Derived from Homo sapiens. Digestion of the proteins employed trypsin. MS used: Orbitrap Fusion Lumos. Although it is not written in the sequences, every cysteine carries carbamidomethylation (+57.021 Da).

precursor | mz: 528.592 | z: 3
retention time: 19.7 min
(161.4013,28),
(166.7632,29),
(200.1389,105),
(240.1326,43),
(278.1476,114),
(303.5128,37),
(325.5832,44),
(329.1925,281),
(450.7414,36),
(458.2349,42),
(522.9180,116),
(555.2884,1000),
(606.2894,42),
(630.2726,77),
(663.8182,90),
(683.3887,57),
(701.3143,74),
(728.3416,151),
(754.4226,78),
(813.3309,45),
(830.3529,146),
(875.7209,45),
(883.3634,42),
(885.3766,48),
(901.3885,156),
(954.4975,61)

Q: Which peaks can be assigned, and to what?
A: 555.2884 = y5 | 329.1925 = y3 | 901.3885 = b9 | 728.3416 = y14²⁺ | 830.3529 = b8 | 522.9180 = p-NH3³⁺ | 278.1476 = y5²⁺ | 200.1389 = int(AK) | 663.8182 = y13²⁺ | 754.4226 = y7 | 630.2726 = b6 | 701.3143 = b7 | 954.4975 = y9 | 683.3887 = y6 | 813.3309 = b8-NH3 | 240.1326 = b2-H2O | 458.2349 = y4

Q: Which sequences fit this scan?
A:
- KEDEGAAEAKPEPGR (prob. 99%)

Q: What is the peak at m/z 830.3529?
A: Peak at m/z 830.3529, assigned b8: the first 8 residues (KEDEGAAE), charge 1+.